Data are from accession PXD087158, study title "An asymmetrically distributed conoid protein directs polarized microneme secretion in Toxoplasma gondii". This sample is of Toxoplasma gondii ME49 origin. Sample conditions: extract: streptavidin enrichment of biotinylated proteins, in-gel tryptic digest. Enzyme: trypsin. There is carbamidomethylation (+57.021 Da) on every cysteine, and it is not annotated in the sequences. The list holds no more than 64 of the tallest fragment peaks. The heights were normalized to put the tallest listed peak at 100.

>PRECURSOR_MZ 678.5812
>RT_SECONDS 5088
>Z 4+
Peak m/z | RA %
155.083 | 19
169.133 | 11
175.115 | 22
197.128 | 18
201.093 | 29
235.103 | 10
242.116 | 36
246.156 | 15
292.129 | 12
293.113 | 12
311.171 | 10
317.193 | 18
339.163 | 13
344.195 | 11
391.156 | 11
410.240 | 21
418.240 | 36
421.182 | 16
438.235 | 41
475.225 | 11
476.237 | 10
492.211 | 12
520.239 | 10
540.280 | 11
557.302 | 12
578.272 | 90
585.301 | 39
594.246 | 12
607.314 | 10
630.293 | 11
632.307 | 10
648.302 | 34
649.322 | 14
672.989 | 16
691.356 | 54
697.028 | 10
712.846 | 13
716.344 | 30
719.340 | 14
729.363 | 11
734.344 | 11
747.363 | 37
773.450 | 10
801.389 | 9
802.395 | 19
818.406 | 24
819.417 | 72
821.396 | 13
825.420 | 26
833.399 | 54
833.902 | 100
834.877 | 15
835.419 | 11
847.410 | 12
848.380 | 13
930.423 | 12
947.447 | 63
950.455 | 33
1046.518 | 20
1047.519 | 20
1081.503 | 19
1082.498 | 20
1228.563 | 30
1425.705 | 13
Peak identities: internal-PG 155.083; internal-VP-CO 169.133; internal-VP 197.128; internal-PGS 242.116; y2 246.156; b3 292.129; internal-YE 293.113; y3 317.193; internal-PVF 344.195; y4 418.240; internal-PGSPV 438.235; internal-AYEQ 492.211; internal-YEQV 520.239; y5 578.272; internal-PGSPVF 585.301; b6-H2O 630.293; b6 648.302; y6 691.356; y12^2+ 712.846; b7-H2O 729.363; b7 747.363; y7-NH3 802.395; b8 818.406; y7 819.417; y15^2+ 833.399; y15^2+ iso1 833.902; b9-NH3 930.423; b9 947.447; y8 950.455; b10 1046.518; b10 iso1 1047.519; y9 1081.503; y9 iso1 1082.498; y10 1228.563
Hits:
1. GAYEQVVAEVPGSPVFMMQLCTAAR: 0.99
Theoretical neutral mass: 2710.2917 Da
Precursor error: +1.5 ppm
Matched intensity: 71%
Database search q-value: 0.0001
Species: Toxoplasma gondii